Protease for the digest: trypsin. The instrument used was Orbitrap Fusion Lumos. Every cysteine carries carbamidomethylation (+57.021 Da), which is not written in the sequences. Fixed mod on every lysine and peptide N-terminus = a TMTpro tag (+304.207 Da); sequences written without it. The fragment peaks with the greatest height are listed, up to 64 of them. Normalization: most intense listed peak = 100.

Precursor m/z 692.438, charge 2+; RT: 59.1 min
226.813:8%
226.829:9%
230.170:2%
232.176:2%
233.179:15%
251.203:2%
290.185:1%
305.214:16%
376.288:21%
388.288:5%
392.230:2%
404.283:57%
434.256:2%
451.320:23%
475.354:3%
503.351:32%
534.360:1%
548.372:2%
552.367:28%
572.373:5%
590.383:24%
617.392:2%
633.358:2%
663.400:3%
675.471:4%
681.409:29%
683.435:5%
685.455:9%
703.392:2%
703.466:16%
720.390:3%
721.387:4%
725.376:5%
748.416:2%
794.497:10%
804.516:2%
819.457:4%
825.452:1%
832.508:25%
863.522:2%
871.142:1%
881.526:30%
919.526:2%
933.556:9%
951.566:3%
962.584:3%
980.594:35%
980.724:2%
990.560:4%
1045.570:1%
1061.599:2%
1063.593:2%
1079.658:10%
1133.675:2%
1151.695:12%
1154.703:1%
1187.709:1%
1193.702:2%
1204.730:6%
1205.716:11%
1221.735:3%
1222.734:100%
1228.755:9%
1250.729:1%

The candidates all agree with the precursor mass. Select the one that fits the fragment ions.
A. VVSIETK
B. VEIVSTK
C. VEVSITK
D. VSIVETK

A
b and y ions with a match: 12 for A, 6 for B, 6 for C and 8 for D.

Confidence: 99%
Peaks accounted for:
- 305.214: tag ion
- 376.288: a1
- 404.283: b1
- 451.320: y1
- 475.354: a2
- 503.351: b2
- 534.360: y2-H2O
- 552.367: y2
- 572.373: b3-H2O
- 590.383: b3
- 663.400: y3-H2O
- 675.471: a4
- 681.409: y3
- 683.435: p-H2O++
- 685.455: b4-H2O
- 703.466: b4
- 794.497: y4
- 804.516: a5
- 832.508: b5
- 863.522: y5-H2O
- 881.526: y5
- 933.556: b6
- 962.584: y6-H2O
- 980.594: y6